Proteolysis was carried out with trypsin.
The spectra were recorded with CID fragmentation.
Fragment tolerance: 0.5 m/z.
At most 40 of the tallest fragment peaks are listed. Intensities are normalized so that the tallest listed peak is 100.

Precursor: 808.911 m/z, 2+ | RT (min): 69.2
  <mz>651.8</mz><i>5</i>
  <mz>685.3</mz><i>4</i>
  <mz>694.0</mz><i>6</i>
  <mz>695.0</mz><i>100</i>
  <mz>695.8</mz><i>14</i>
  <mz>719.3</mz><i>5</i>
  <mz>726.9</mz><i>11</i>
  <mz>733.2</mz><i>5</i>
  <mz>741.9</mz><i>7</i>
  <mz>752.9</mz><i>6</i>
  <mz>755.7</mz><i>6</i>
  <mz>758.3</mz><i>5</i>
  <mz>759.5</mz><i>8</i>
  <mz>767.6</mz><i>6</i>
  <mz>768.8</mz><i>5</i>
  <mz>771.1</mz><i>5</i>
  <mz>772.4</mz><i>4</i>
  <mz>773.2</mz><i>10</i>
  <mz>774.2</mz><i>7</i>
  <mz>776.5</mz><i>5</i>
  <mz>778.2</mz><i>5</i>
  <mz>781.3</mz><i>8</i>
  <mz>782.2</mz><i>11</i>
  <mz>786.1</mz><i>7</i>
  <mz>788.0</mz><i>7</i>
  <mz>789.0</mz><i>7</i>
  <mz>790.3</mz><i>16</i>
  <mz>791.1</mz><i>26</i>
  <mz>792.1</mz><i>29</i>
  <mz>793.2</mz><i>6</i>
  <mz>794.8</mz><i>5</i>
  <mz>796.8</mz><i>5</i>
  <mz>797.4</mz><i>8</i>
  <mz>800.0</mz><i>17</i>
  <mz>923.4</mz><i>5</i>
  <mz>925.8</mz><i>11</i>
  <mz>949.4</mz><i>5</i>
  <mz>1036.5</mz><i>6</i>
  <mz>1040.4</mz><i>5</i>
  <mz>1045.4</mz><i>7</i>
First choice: DLPPSAIGELSGFDAK, 0.30 or DIPPSAIGELSGFDAK, 0.30
Ions assigned, taking the likeliest candidate: y9 923.4 | y10 1036.5 | y14++ 695.0 | parent-H2O++ 800.0